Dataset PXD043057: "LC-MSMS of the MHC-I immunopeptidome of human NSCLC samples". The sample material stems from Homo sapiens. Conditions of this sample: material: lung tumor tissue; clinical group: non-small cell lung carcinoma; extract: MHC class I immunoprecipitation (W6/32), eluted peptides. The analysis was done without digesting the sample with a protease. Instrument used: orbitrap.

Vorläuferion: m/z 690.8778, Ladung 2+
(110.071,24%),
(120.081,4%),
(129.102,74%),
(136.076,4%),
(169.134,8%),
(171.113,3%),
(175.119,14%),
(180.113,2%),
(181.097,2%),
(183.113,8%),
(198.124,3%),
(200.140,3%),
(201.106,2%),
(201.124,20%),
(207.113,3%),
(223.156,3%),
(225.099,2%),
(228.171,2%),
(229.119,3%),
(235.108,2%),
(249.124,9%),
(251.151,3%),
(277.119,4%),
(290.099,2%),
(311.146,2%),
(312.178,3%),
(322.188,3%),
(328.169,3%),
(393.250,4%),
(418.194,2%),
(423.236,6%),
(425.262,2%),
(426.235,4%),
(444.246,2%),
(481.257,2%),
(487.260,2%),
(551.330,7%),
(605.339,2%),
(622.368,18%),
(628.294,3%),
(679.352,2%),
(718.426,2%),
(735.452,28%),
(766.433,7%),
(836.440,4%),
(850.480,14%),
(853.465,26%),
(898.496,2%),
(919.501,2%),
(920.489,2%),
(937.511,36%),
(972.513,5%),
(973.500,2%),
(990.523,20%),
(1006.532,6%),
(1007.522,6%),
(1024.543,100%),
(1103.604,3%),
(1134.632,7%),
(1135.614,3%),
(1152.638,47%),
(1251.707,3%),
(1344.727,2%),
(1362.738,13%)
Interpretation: EVKSSDIAKTFR
Certainty: 99%
Monoisotopic mass: 1379.7409 Da
Mass error: +0.1 ppm
Explained intensity: 59%
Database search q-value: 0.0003
Precursor neutral mass: 1379.741 Da
Fragment matches:
y9: 1024.543
y10: 1152.638
y8: 937.511
y6: 735.452
a2: 201.124
y5: 622.368
y1: 175.119
y7: 850.480
TF internal: 249.124
y4: 551.330
y10-H2O: 1134.632
y9-NH3: 1007.522
y3: 423.236
y9-H2O: 1006.532
b4-H2O: 426.235
immonium F: 120.081
y11: 1251.707
AK internal: 200.140
y10-NH3: 1135.614
b6-H2O: 628.294
y2: 322.188
b2: 229.119
KSSD internal: 418.194
y8-NH3: 920.489
y6-NH3: 718.426
y5-NH3: 605.339
SSD internal: 290.099
VK internal: 228.171
b4: 444.246
y8-H2O: 919.501
Further peaks fit a co-eluting peptide: EFLHSNQVIHR, charge 2, m/z 690.36; its peaks: b2 277.119, y2 312.178, y3 425.262, y6 766.433, y7 853.465, y8 990.523, y9 1103.604